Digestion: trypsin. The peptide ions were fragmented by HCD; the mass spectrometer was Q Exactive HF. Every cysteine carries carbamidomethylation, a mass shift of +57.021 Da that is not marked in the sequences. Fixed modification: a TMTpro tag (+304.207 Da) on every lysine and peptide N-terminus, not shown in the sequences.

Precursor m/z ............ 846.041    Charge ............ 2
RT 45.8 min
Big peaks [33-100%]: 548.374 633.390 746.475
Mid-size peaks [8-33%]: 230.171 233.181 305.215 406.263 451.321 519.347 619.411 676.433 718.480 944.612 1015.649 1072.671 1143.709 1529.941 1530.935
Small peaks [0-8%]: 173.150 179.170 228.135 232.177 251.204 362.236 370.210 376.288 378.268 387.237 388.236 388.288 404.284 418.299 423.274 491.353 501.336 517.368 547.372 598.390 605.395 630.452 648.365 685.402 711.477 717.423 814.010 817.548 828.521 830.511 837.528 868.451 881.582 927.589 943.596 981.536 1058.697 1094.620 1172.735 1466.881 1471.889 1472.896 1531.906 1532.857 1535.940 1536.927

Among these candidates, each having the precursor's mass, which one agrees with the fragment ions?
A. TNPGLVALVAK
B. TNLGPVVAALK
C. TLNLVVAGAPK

C (TLNLVVAGAPK).

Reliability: 0.99
Matched peaks: y1+ (451.321), y2+ (548.374), y3+ (619.411), y4+ (676.433), y8+ (1058.697), y9+ (1172.735), b1+ (406.263), b2+ (519.347), b3+ (633.390), b4+ (746.475), b6+ (944.612), b7+ (1015.649), b8+ (1072.671), b9+ (1143.709), b2-H2O+ (501.336), b5-NH3+ (828.521), b6-NH3+ (927.589), a1+ (378.268), a2+ (491.353), a3+ (605.395), a4+ (718.480), precursor-NH3++ (837.528), LN internal (228.135), cleaved tag (305.215)